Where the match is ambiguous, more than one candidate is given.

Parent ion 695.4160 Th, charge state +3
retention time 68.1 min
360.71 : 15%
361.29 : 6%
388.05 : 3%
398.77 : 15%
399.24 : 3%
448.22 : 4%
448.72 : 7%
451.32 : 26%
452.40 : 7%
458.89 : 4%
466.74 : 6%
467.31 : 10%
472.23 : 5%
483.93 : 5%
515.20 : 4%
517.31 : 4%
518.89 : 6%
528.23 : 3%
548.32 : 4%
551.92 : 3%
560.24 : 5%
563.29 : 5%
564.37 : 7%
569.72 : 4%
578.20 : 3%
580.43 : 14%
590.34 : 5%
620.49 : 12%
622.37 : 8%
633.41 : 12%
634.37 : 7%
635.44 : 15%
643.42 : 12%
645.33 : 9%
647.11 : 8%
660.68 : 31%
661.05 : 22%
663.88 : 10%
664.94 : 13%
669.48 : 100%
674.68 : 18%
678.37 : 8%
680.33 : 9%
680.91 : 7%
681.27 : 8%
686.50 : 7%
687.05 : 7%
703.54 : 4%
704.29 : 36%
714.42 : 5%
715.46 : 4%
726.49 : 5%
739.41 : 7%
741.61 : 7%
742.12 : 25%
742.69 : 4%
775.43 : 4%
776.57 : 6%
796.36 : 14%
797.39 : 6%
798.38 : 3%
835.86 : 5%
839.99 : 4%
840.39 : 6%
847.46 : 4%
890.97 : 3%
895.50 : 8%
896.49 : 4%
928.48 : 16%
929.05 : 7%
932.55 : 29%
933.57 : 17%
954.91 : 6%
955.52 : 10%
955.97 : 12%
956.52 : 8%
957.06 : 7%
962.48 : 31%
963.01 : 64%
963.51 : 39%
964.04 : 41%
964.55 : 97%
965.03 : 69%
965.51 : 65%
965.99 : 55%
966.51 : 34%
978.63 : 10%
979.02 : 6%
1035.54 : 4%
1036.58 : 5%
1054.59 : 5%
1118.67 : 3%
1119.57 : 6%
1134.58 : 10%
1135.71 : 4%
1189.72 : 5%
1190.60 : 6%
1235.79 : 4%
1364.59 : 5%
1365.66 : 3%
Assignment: (tmtpro)-TQVYVASVPDLK(tmtpro)R
ID confidence: 0.90
Theoretical neutral mass: 2083.2287 Da
Explained intensity: 14%
Bonds covered: 8 of 12
Protein: Putative lipoprotein (KY5_2470, A0A291Q7F9)
Location: 181-193
Organism: Streptomyces formicae
Observed mass: 2083.226 Da
Order not shown by the fragments: Q2-V3, S7-V8, P9-D10, L11-K12
Assigned peaks:
* 360.71 = y_3++
* 398.77 = b_4++
* 517.31 = b_2-NH3
* 633.41 = b_3
* 645.33 = y_9++
* 726.49 = y_10++
* 796.36 = b_4
* 797.39 = b_4 isotope
* 839.99 = y_12++
* 895.50 = b_5
* 896.49 = b_5 isotope
* 932.55 = y_5
* 933.57 = y_5 isotope
* 955.97 = b_12++
* 1118.67 = y_7
* 1134.58 = b_8-H2O
* 1135.71 = b_8-H2O isotope
* 1189.72 = y_8
* 1364.59 = b_10
* 1365.66 = b_10 isotope

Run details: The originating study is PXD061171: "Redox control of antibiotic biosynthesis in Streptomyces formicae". The material is from Streptomyces formicae. Sample details: material: whole-cell biomass; medium: SFM agar; time: 5 days growth. Enzymatic digestion was performed using trypsin. Instrument: Orbitrap Eclipse (fragmentation by CID). Fragment tolerance: 0.5 m/z.